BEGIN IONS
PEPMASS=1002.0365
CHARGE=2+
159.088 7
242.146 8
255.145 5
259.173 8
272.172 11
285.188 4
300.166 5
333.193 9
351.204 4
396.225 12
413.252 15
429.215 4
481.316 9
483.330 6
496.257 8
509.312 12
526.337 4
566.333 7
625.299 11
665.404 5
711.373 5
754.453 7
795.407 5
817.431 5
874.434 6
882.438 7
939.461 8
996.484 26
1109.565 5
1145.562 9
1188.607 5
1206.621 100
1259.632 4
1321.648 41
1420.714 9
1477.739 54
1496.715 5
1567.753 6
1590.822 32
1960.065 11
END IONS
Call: AGLK(carb)LGVDPLGGSGIEYWK (very likely)
Chemical formula: C92H143N23O27 | Theoretical neutral mass: 2002.0524 Da | Share of listed intensity explained: 74% | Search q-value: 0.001 | Order not shown by the fragments: A1-K4, G14-I15, W18-K19
Peak identities: 333.19 -> y(2); 396.23 -> b(4)-NH3; 413.25 -> b(4); 496.26 -> y(3); 509.31 -> b(5)-NH3; 526.34 -> b(5); 566.33 -> b(6)-NH3; 625.30 -> y(4); 665.40 -> b(7)-NH3; 795.41 -> y(6); 882.44 -> y(7); 939.46 -> y(8); 996.48 -> y(9); 1109.57 -> y(10); 1188.61 -> y(11)-H2O; 1206.62 -> y(11); 1321.65 -> y(12); 1420.71 -> y(13); 1477.74 -> y(14); 1590.82 -> y(15)

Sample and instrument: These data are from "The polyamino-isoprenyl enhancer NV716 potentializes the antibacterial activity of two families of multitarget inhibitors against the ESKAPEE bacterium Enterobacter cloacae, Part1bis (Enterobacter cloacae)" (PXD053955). The biological material was derived from Enterobacter cloacae. Recorded for this sample: strain: ATCC 23355; material: cell lysate; extract: streptavidin enrichment of click-labelled proteins. Digested with trypsin. Data were collected on Q Exactive Plus. Fragments with a clear isotope pattern were recalculated as singly charged ions.